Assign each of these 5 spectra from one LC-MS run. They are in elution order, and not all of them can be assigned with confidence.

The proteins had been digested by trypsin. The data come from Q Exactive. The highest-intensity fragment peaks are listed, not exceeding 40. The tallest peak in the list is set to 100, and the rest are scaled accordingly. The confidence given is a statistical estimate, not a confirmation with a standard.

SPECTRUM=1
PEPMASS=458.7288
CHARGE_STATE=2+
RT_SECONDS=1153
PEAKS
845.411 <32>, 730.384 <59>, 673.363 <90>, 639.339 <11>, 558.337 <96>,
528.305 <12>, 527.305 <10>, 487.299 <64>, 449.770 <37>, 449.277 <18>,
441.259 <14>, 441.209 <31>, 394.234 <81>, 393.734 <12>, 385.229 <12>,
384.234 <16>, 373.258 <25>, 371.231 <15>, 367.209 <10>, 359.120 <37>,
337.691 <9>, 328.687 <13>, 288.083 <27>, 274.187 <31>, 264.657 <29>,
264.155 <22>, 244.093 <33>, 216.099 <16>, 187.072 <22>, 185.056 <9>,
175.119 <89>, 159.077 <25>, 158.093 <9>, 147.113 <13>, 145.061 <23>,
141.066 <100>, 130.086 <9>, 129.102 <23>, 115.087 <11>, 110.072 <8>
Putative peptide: AD[Carbamidomethyl]DANVVR (prob. 0.35) / ADD[Carbamidomethyl]ANVVR (prob. 0.30) / [Carbamidomethyl]-ADDANVVR (prob. 0.10)
Localization is not certain.
Peak annotations (top candidate): y1-NH3 (158.093), int DA-CO (159.077), y1 (175.119), int DA (187.072), a2 (216.099), b2 (244.093), y2 (274.187), int D[Carbamidomethyl]D (288.083), b3 (359.120), y3 (373.258), y4 (487.299), y5 (558.337), y6 (673.363), y7 (845.411)

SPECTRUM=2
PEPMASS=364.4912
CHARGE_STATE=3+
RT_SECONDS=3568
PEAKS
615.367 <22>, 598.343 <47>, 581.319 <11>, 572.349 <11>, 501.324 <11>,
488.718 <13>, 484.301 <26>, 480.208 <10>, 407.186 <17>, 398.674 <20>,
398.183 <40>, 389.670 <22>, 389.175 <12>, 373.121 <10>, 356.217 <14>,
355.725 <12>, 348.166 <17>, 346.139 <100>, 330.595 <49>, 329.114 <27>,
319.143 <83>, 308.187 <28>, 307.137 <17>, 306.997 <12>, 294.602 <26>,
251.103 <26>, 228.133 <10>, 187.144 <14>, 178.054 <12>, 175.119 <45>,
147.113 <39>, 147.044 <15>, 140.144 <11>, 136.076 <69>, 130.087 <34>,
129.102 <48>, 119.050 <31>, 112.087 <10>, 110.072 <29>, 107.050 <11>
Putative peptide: DYEVDATLK and a calcium ion in place of two protons (+37.947 Da), position not fixed by the fragments (prob. 0.40)
Peak annotations: y1-H2O (129.102), y1-NH3 (130.087), immonium Y (136.076), y1 (147.113), a2 (251.103), y7-H2O 2+ (398.183), y7-NH3 2+ (398.674), y7 2+ (407.186), y8-NH3 2+ (480.208), y8 2+ (488.718)

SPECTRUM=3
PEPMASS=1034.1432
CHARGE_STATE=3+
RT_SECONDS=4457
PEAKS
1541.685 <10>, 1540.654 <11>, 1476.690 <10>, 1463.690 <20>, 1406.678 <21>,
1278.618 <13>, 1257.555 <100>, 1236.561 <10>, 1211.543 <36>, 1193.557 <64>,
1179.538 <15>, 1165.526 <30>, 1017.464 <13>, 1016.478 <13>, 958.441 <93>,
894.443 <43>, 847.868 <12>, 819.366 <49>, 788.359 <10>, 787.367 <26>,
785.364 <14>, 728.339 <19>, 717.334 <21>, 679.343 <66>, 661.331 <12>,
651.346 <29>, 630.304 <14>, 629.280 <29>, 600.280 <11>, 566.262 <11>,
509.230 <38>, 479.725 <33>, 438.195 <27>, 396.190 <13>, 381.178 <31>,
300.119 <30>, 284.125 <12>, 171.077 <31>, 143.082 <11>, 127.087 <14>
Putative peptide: GLP[Oxidation]GPP[Oxidation]GAP[Oxidation]GPQGFQGPPGEP[Oxidation]GEP[Oxidation]GASGPM[Oxidation]GPR (prob. 0.35)
Peak annotations: int P[Oxidation]G-CO (143.082), int P[Oxidation]G (171.077), int PGE (284.125), int GEP[Oxidation] (300.119), int P[Oxidation]GPP[Oxidation] (381.178), int P[Oxidation]GPQ (396.190), y10 2+ (479.725), int P[Oxidation]GPQGF (600.280), y13 2+ (629.280), y6 (630.304), a8 (651.346), b8-H2O (661.331), b8 (679.343), y7 (717.334), y17-CH4SO 2+ (787.367), y17 2+ (819.366), y18 2+ (847.868), y10-CH4SO (894.443), y10 (958.441), y25-CH4SO 2+ (1179.538), y13-CH4SO (1193.557), y25 2+ (1211.543), y13 (1257.555), b14 (1278.618), b15 (1406.678), b16 (1463.690), y16 (1540.654)

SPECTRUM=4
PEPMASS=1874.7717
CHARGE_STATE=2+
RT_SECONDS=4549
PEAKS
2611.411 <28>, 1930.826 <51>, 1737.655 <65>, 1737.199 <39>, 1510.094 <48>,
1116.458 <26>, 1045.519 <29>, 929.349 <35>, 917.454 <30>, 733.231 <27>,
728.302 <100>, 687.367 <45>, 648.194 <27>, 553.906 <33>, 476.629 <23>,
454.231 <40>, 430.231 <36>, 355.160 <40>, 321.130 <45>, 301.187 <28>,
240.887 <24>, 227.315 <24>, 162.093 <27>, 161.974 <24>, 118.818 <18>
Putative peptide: NC[Carbamidomethyl]PGAEVPEGEC[Carbamidomethyl]C[Carbamidomethyl]PVC[Carbamidomethyl]PDGSESPTDQETTGVEGPK via the M+2 peak (prob. 0.60)
Peak annotations: y3 (301.187), int PGAE (355.160), y4 (430.231), int PGAEV (454.231), y7 (687.367), b7 (728.302), int PEGEC[Carbamidomethyl]C[Carbamidomethyl] (733.231), y9 (917.454), y10 (1045.519), y28 2+ (1510.094), y19 (1930.826)

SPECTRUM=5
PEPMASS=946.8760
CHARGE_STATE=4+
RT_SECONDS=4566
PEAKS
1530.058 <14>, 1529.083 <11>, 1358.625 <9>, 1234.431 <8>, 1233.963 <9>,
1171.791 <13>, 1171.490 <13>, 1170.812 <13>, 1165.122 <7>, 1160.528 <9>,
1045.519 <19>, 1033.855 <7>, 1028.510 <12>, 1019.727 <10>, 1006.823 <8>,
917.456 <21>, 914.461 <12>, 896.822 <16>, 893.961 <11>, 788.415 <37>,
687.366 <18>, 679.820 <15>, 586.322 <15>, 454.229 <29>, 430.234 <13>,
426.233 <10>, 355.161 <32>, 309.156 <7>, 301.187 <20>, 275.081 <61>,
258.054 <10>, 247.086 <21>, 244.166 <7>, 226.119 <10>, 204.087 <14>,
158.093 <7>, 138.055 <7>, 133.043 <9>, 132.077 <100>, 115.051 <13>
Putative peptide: NC[Carbamidomethyl]PGAEVPEGEC[Carbamidomethyl]C[Carbamidomethyl]PVC[Carbamidomethyl]PDGSESPTDQETTGVEGPK and a potassium ion in place of a proton (+37.956 Da), position not fixed by the fragments (prob. 0.40)
Peak annotations: immonium C(cam) (133.043), int PGA (226.119), y2 (244.166), a2 (247.086), b2-NH3 (258.054), b2 (275.081), y3 (301.187), int PGAE (355.161), y4 (430.234), int PGAEV (454.229), y6 (586.322), y13 2+ (679.820), y7 (687.366), y8 (788.415), y9 (917.456), y10 (1045.519), y11 (1160.528), y13 (1358.625), y28 2+ (1529.083)